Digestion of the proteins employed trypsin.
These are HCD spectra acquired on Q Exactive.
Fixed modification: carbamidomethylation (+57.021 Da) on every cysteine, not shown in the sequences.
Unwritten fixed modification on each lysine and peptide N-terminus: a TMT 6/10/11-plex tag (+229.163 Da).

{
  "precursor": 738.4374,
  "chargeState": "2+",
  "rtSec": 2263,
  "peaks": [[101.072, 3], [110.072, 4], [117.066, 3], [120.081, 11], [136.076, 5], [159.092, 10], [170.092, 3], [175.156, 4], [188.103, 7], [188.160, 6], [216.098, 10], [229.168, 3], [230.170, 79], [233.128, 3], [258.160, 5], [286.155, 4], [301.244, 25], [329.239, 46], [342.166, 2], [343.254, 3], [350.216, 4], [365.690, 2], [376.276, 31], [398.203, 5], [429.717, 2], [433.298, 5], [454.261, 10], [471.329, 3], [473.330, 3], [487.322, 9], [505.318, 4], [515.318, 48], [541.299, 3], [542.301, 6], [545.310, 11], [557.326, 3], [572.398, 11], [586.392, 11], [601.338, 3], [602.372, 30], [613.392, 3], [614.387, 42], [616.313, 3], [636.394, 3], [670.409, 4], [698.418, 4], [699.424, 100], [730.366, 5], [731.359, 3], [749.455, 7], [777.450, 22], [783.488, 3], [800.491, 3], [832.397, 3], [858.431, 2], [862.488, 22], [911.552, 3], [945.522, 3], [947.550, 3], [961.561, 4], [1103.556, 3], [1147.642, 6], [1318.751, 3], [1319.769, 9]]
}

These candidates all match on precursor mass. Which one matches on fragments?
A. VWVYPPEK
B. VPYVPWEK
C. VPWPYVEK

Answer A: VWVYPPEK. Ion matches (b and y): 12 for A, 4 for B and 4 for C.

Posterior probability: 99%
Annotated peaks: 136.076 -> imm. Y | 159.092 -> imm. W | 230.170 -> tag ion | 258.160 -> internal WV-CO | 286.155 -> internal WV | 301.244 -> a(1) | 329.239 -> b(1) | 350.216 -> y(4)++ | 376.276 -> y(1) | 487.322 -> a(2) | 505.318 -> y(2) | 515.318 -> b(2) | 586.392 -> a(3) | 602.372 -> y(3) | 614.387 -> b(3) | 699.424 -> y(4) | 749.455 -> a(4) | 777.450 -> b(4) | 862.488 -> y(5) | 961.561 -> y(6) | 1147.642 -> y(7)